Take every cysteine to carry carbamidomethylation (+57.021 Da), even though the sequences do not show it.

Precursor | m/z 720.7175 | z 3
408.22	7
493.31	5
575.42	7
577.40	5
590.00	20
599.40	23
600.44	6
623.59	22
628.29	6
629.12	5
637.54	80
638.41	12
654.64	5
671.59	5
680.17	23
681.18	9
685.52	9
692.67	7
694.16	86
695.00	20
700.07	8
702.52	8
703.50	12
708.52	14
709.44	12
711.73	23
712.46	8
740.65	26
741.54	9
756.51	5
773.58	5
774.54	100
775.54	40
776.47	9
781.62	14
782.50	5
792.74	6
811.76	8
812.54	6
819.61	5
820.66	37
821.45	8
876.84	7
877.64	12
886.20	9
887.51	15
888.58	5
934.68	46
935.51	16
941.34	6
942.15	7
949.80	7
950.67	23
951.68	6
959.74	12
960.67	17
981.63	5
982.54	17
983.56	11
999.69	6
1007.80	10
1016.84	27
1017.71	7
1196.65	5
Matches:
* KLGYDELYPGHIPTSTLQK (confidence 99%)
Error: +2.0 ppm | Cleavages seen: 6 of 18 | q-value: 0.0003
Identified fragments:
b(5)	577.40
y(11) 2+	590.00
b(11) 2+	637.54
y(12) 2+	671.59
b(12) 2+	694.16
y(7)-H2O	756.51
y(7)	774.54
y(7) 13C	775.54
b(7)	819.61
y(8)	887.51
y(8) 13C	888.58
b(17)-H2O 2+	934.68
b(8)	982.54
b(8) 13C	983.56
b(18) 2+ or y(18)-H2O 2+	1007.80
y(18) 2+	1016.84

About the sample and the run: Source species: Magallana gigas. The sample: material: gill mitochondria; extract: phosphoprotein-enriched mitochondrial proteins. The proteins were cleaved with trypsin. Expect fragment mass errors of up to 0.5 m/z.